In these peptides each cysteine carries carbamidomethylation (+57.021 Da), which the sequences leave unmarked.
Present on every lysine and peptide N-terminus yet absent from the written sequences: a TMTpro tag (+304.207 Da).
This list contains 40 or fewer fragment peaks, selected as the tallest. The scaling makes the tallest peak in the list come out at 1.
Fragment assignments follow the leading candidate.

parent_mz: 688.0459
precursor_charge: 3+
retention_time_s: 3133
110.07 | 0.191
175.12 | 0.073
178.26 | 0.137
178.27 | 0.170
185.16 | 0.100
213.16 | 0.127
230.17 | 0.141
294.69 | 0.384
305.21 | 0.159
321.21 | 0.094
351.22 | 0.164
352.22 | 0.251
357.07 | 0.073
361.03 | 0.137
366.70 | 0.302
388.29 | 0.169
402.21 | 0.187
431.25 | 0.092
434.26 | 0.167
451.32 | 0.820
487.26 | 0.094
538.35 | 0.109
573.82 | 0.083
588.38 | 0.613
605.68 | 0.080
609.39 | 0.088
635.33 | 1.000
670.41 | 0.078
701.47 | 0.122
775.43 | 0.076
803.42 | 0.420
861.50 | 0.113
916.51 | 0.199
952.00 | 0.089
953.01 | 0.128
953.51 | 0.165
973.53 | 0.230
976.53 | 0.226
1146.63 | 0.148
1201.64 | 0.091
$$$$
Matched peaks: 110.07: imm(H); 294.69: y2(2+); 305.21: cleaved tag; 431.25: y4(2+); 434.26: b1; 451.32: y1; 573.82: y7(2+); 588.38: y2; 635.33: b3; 701.47: y3; 775.43: a5; 803.42: b5; 861.50: y4; 916.51: b6; 973.53: b7; 976.53: y5; 1146.63: y7; 1201.64: b9
Peptide call: ESNPALGIDCLHK
Confidence: 99%
Could also be: none in contention
Modified residues: only the fixed ones; Elemental formula: C77[13C]14H150N20[15N]4O27S; Matched intensity: 63%; Bonds covered: 10 of 12; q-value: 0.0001; Protein: T-complex protein 1 subunit epsilon (Cct5, P80316); Neutral mass: 2061.116 Da; Order not fixed by the main ion series: S2-N3, P4-A5

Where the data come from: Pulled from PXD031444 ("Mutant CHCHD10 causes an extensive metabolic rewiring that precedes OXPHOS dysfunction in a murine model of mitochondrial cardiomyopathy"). Sample from Mus musculus. Experimental condition: material: heart. The enzyme used for digestion was trypsin. Instrument used: Orbitrap Fusion Lumos. Fragmentation used: HCD.